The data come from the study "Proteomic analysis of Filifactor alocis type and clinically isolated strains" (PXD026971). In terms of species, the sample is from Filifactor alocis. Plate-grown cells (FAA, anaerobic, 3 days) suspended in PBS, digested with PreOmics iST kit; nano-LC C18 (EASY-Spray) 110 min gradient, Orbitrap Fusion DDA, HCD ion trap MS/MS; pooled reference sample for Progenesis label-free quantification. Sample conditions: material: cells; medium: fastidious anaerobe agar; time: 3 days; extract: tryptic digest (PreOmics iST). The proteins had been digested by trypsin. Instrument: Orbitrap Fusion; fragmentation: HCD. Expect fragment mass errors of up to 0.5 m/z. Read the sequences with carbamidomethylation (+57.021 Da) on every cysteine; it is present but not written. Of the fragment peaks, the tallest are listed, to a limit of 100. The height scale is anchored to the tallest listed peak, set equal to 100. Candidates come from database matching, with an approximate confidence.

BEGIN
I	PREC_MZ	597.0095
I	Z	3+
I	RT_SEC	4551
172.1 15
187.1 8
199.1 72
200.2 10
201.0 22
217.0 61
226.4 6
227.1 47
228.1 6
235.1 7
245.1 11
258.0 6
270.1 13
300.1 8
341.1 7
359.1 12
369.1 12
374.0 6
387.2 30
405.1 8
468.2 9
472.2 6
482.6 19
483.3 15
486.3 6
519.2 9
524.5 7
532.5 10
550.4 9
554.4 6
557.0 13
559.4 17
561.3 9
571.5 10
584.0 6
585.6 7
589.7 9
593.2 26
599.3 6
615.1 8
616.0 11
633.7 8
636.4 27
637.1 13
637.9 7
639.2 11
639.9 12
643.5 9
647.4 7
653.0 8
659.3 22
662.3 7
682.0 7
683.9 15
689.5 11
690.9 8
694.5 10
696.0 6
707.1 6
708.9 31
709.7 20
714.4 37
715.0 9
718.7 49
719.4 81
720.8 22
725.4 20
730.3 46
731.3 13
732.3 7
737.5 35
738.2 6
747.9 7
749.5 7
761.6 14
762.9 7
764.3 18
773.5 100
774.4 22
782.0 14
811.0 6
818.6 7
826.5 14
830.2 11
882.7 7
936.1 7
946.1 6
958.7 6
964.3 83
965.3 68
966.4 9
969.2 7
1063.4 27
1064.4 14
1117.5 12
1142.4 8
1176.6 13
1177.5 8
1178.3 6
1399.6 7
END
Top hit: ILLSSVIVPHPDIEEK
Match probability: 0.99
Other contenders: none
Molecular formula: C82H137N19O25
Calculated monoisotopic mass: 1788.0033 Da
Precursor mass error: +1.9 ppm
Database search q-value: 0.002
Taxon: Filifactor alocis
Measured neutral mass: 1788.007 Da
Stretches of unproven order: S5-V6, P9-H10, P11-D12, E14-K16
Fragment matches: {"y3": 405.1, "y6": 730.3, "y8": 964.3, "y8++": 482.6, "y9": 1063.4, "y9++": 532.5, "y10": 1176.6, "y12++": 682.0, "y13++": 725.4, "y14++": 782.0, "y15+++": 559.4, "b2": 227.1, "b12++": 636.4, "b13-H2O++": 683.9, "a2": 199.1, "a5": 486.3, "y6 isotope": 731.3, "y9 isotope": 1064.4, "y10 isotope": 1177.5}